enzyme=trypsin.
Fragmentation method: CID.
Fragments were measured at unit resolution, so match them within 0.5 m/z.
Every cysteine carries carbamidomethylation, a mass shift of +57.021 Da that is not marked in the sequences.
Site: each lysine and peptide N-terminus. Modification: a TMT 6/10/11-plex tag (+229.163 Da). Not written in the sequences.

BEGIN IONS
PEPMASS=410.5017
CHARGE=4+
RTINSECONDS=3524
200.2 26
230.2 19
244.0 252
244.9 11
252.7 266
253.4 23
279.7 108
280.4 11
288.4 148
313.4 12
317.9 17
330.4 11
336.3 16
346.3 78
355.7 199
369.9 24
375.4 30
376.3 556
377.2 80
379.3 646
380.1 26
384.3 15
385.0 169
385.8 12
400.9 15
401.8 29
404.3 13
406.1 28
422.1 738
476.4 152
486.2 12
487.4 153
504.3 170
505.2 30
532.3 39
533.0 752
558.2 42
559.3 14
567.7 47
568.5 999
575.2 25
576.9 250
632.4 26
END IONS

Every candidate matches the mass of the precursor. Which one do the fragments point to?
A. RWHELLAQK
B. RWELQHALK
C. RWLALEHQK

Chosen: A (RWHELLAQK). Matches (b and y ions) = 16 for A, 8 for B and 8 for C.

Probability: 0.99
Annotated peaks: b7 2+ 568.5 | b6 2+ 533.0 | b8 3+ 422.1 | b7 3+ 379.3 | y1 376.3 | y2 2+ 252.7 | b6 3+ or b3 2+ 355.7 | y2 504.3 | y2-NH3 487.4 | b5 2+ 476.4 | y3 2+ 288.4 | y1 isotope 377.2 | y2 isotope 505.2 | prec-H2O 4+ 406.1 | b8 2+ 632.4 | y3 575.2